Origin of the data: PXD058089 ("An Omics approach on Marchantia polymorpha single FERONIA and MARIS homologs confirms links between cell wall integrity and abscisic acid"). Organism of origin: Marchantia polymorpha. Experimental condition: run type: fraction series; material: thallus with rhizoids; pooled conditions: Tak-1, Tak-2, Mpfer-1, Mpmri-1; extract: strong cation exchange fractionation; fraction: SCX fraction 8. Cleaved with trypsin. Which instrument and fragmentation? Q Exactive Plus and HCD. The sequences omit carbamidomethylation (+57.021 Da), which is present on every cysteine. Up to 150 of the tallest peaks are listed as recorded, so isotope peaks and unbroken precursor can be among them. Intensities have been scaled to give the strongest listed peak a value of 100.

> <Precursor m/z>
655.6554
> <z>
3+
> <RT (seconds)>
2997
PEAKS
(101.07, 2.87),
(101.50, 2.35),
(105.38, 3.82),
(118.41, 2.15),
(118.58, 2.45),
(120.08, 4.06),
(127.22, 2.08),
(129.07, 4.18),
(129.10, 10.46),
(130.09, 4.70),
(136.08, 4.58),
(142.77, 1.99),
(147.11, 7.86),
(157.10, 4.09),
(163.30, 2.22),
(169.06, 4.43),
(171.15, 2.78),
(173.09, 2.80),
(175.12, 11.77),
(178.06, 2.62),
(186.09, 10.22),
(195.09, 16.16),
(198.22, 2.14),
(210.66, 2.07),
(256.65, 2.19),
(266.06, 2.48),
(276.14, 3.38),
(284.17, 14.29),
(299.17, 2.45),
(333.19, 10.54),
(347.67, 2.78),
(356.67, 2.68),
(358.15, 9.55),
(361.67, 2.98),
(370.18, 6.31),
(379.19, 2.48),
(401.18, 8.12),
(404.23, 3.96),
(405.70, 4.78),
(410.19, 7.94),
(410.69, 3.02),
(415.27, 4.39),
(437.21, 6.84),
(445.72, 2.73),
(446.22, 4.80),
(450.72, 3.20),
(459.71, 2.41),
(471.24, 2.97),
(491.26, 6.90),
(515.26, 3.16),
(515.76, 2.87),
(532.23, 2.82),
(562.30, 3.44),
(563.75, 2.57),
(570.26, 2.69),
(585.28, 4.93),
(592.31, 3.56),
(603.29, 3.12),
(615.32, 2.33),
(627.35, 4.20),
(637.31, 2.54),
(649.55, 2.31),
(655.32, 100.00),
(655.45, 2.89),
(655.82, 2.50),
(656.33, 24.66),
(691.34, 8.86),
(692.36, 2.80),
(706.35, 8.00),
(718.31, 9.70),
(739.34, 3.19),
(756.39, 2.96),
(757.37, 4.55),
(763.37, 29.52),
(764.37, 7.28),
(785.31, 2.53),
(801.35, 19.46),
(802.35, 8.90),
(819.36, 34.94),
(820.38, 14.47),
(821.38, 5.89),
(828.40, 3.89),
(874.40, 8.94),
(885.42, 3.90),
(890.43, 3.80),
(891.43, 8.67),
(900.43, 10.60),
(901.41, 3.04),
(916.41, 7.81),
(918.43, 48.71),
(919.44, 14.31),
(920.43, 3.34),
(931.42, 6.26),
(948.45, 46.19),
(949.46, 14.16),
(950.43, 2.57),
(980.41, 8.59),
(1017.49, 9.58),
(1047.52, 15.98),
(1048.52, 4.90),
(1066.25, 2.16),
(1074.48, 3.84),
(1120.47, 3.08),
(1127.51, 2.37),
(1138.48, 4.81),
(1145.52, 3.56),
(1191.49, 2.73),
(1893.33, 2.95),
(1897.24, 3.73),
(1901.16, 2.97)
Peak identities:
  101.07 immonium Q
  129.10 y1-H2O
  130.09 y1-NH3
  147.11 y1
  157.10 internal GV
  186.09 internal GQ
  333.19 y2
  401.18 b8-H2O++
  404.23 y3
  410.19 b8++
  410.69 b8++ 13C
  437.21 y8-H2O++
  446.22 y8++
  450.72 b9-H2O++
  491.26 y4
  515.26 y10-H2O++
  515.76 y10-H2O++ 13C
  585.28 b6-H2O
  592.31 y5
  603.29 b6
  615.32 y12-H2O++
  706.35 y6
  718.31 b7
  763.37 y7
  764.37 y7 13C
  801.35 b8-H2O
  802.35 b8-H2O 13C
  819.36 b8
  874.40 y8-NH3
  890.43 a9
  891.43 y8
  900.43 b9-H2O
  901.41 b9-NH3
  918.43 b9
  919.44 b9 13C
  931.42 y9-NH3
  948.45 y9
  949.46 y9 13C
  1017.49 b10
  1047.52 y10
  1048.52 y10 13C
Shortlist:
1. KGVSCADTVVGQGNTSAWK (prob. 99%)
Modified residues: only the fixed ones; Molecular formula: C82H133N25O29S; Precursor mass error: +1.1 ppm; Bonds covered: 13 of 18; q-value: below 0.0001; Organism: Marchantia polymorpha